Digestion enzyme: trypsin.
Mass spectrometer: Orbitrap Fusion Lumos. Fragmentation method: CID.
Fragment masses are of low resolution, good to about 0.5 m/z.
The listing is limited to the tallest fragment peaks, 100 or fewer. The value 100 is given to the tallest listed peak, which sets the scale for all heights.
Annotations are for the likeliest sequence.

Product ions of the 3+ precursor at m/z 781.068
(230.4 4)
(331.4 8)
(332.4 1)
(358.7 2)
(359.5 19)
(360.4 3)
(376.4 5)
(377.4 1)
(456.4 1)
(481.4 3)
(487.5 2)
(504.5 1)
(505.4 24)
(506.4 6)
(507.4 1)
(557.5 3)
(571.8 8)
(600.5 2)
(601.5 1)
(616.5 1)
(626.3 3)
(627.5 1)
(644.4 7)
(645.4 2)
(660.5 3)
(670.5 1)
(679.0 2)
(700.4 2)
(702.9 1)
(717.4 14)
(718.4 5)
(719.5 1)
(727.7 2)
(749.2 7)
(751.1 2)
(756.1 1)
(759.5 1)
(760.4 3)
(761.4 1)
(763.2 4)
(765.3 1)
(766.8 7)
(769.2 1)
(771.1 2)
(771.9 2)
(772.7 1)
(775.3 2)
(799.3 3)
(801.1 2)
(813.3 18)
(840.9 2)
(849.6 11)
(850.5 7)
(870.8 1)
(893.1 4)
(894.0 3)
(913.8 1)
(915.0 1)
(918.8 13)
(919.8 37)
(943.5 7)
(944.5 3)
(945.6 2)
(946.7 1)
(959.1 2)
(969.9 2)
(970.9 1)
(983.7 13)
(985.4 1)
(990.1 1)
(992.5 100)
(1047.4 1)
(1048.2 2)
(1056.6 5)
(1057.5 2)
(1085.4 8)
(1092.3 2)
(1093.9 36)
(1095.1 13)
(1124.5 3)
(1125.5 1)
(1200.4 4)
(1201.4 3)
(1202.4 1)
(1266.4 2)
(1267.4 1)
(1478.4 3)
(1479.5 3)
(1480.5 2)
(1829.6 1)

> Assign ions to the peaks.
376.4 y1 +K(+229.16)
505.4 y2 +E
717.4 y4 +PD
849.6 y12++
893.1 y13++ +S
992.5 y15++ +PT
557.5 b3 +(+229.16)-EPT
644.4 b4 +S
813.3 b12++
918.8 b14++ +PD
983.7 b15++ +E
487.5 y2-H2O
1085.4 y7-H2O
626.3 b4-H2O
331.4 a1
359.5 b1 or y4++
775.3 parent-H2O+++
377.4 y1 iso1
506.4 y2 iso1
627.5 b4-H2O iso1
645.4 b4 iso1
718.4 y4 iso1

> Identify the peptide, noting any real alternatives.
(+229.16)-EPTSPPFRPC(+57.02)PEPDEK(+229.16), secure